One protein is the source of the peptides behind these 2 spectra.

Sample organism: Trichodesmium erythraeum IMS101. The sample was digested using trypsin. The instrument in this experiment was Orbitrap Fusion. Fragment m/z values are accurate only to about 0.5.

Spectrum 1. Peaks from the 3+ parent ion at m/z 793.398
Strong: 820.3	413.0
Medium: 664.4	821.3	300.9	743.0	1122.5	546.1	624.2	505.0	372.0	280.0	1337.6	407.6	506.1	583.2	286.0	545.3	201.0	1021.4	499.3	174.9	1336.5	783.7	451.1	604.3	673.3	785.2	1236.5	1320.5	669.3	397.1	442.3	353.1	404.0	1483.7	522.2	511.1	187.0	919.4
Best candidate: [Gln->pyro-Glu]-QVGENLAEAFTNTTVFFITHR, probability 99%
Explained peaks:
y1: 174.9
b4: 397.1
y3: 413.0
b5: 511.1
b10^2: 522.2
b6: 624.2
y11^2: 669.3
y5: 673.3
y6: 820.3
y6 isotope: 821.3
y7: 919.4
y11: 1336.5
y12: 1483.7

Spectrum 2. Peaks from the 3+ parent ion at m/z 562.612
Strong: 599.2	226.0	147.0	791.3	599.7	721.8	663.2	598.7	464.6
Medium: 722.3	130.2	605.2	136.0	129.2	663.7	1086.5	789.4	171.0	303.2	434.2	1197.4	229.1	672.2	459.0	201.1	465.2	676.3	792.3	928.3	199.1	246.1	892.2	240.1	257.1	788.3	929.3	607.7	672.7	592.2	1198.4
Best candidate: GSVVEQGTHDELMGVK, probability 99%
Explained peaks:
y1: 147.0
y2: 246.1
y3: 303.2
y4: 434.2
y8^2: 464.6
y11^2: 607.7
y12^2: 672.2
y6: 676.3
y13^2: 721.8
y7: 791.3
y7 isotope: 792.3
y8: 928.3
y10: 1086.5

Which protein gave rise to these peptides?
Cyclic nucleotide-regulated ABC bacteriocin/lantibiotic exporters (Tery_1352, Q116A9).

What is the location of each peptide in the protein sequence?
QVGENLAEAFTNTTVFFITHR (934-954), GSVVEQGTHDELMGVK (970-985).

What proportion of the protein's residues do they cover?
4% of the protein: 37 of 999 residues.